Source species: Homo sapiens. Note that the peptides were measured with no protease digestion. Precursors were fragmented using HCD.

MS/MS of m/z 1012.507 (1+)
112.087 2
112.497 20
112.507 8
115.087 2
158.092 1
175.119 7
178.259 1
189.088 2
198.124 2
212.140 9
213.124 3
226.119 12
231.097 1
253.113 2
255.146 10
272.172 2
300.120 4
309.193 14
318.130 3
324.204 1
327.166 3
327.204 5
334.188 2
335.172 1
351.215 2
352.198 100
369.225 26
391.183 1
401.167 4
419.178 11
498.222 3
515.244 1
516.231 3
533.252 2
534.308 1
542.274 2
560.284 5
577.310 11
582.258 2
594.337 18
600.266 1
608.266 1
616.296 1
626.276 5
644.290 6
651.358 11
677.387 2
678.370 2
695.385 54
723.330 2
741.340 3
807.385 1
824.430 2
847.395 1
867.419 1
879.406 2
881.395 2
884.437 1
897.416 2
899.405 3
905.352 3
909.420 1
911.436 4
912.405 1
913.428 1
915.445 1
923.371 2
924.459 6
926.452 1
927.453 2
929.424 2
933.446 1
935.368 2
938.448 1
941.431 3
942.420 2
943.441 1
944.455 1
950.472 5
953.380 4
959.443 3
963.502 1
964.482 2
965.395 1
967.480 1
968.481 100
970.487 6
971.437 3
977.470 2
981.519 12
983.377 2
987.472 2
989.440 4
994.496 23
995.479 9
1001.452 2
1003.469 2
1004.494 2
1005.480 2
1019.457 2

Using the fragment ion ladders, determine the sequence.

Precursor at m/z 1012.507 and 1+, hence neutral mass 1011.500 Da.

y series, reading in from the C-terminus, initial value water plus a proton (19.018):
y1 175.119: +156.101 = R
y2 272.172: +97.053 = P
y3 369.225: +97.053 = P
y5 594.337: +225.112 = a gap that could be P + Q
y6 695.385: +101.048 = T
y7 824.430: +129.045 = E
MH+ - last y ion: 188.08 = a gap that could be G + M, or S + T

b-ion series, N-terminus onward, starting at 1.007 (a proton):
b2 189.088: +188.081 = a gap that could be G + M, or S + T
b3 318.130: +129.042 = E
b4 419.178: +101.048 = T
b5 516.231: +97.053 = P
b6 644.290: +128.059 = Q
b7 741.340: +97.050 = P
What remains between the final b ion and the whole peptide (MH+, less water)? 253.16 = a gap that could be P + R

Result: [188.081 Da]ETPQPPR, incomplete where a mass is shown.

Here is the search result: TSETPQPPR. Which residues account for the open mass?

188.081 = TS (calculated 188.080)
Whole peptide: calculated 1011.499 Da, measured 1011.500.

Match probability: 99%
Marked peaks:
ion	m/z
imm(R-NH3)	112.087
y1	175.119
b2	189.088
y2	272.172
b3	318.130
int(TPQ)	327.166
y3-H2O	351.215
y3	369.225
a4	391.183
b4-H2O	401.167
b4	419.178
b5-H2O	498.222
b5	516.231
y5-NH3	577.310
y5	594.337
a6	616.296
b6-H2O	626.276
b6	644.290
y6	695.385
b7-H2O	723.330
b7	741.340
y7	824.430
prec-H2O	994.496
prec-NH3	995.479